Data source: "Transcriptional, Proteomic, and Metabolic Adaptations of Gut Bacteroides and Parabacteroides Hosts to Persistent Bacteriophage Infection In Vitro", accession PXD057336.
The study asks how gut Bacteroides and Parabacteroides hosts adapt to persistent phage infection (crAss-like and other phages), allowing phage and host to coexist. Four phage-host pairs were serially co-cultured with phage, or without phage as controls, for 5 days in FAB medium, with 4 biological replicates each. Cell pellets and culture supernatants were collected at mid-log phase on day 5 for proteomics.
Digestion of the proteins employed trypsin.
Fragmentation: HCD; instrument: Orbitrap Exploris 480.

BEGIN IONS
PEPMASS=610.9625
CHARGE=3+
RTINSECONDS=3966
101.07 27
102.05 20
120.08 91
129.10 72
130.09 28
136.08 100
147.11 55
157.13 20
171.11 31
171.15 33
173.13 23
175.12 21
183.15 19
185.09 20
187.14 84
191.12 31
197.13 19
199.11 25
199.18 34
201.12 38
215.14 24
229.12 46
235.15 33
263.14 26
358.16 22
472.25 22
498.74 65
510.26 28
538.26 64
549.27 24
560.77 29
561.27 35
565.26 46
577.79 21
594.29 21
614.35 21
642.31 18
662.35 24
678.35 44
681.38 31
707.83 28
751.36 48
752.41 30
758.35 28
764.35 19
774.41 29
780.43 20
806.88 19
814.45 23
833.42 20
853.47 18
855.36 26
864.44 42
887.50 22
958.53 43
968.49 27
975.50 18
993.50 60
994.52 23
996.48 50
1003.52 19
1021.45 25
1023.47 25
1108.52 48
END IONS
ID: FAPTMEWDTAAGHAVAR (confidence 0.90)
Mods: none | Chemical formula: C81H119N23O24S | Monoisotopic mass: 1829.8519 Da | Error: +7.5 ppm | Bonds covered: 10 of 16 | Protein: 3'(2'),5'-bisphosphate nucleotidase CysQ (cysQ, A0AAQ0RTL5) | Position in protein: 221-237 | Precursor neutral mass: 1829.866 Da
Peaks accounted for: 120.08 -> Imm-F; 538.26 -> y15+++; 681.38 -> y7+; 191.12 -> a2+; 752.41 -> y8+; 758.35 -> y14++; 707.83 -> y13++; 968.49 -> y10+; 175.12 -> y1+; 577.79 -> y11++; 102.05 -> Imm-E; 806.88 -> y15++; 853.47 -> y9+; 642.31 -> y12++